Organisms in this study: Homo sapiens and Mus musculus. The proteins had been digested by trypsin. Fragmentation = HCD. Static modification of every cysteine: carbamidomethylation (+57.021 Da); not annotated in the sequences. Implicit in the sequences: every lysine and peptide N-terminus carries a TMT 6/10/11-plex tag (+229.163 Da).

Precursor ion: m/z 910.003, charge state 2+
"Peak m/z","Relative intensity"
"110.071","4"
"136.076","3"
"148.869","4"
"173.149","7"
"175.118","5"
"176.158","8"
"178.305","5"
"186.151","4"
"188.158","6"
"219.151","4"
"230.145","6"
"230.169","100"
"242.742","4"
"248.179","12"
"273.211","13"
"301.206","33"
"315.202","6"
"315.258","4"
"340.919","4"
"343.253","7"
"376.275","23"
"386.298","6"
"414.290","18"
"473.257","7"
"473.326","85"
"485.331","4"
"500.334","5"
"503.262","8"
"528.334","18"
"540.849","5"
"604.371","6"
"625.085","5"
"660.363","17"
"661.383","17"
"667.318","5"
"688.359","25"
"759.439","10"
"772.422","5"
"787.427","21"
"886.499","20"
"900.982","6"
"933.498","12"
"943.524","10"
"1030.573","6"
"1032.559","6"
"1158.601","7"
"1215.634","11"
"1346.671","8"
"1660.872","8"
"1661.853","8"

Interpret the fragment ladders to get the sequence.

Precursor m/z 910.003 at 2+ works out to 1817.991 Da neutral mass.

y series (read from the C-terminus; start 19.018, water plus a proton):
y1 376.275: +357.257 = K(+229.16)
y2 473.326: +97.051 = P
y3 604.371: +131.045 = M
y4 661.383: +57.012 = G
y(n) 933.498: +272.115 = a gap, not read here
y(n) 1032.559: +99.061 = V
From the end of the y ladder to the whole peptide (MH+): 786.44 = a gap, not read here

b ions read from the N-terminal end; the starting point is a proton (1.007):
b1 301.206: +300.199 = A with the terminal +229.16
b2 414.290: +113.084 = L/I
b3 528.334: +114.044 = N
b4 688.359: +160.025 = C(+57.02)
b5 787.427: +99.068 = V
b6 886.499: +99.072 = V
b7 943.524: +57.025 = G
b8 1030.573: +87.049 = S
b10 1215.634: +185.061 = a gap consistent with A + N, or G + Q
b11 1346.671: +131.037 = M
The gap from the last b ion to the whole peptide (MH+, less water) is 454.32, which corresponds to a gap consistent with K(+229.16) + P

Between the cleavages of b 1030.573 and y 661.383, by the precursor mass: 128.05 = Q

With a calculated mass of 1817.990 Da, ALNCVVGSQGMPK is the matched peptide. The masses do not tell L from I, so that choice is not read from the ladders.

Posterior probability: 0.99
Peak identities: 230.169 [intact tag], 473.326 [y2], 301.206 [b1], 688.359 [b4], 376.275 [y1], 787.427 [b5], 886.499 [b6], 528.334 [b3], 414.290 [b2], 660.363 [a4], 661.383 [y4], 273.211 [a1], 933.498 [y7], 1215.634 [b10], 759.439 [a5], 943.524 [b7], 1346.671 [b11], 1158.601 [b9], 386.298 [a2], 604.371 [y3], 1030.573 [b8], 1032.559 [y8], 900.982 [p-H2O++], 772.422 [y5-NH3], 500.334 [a3]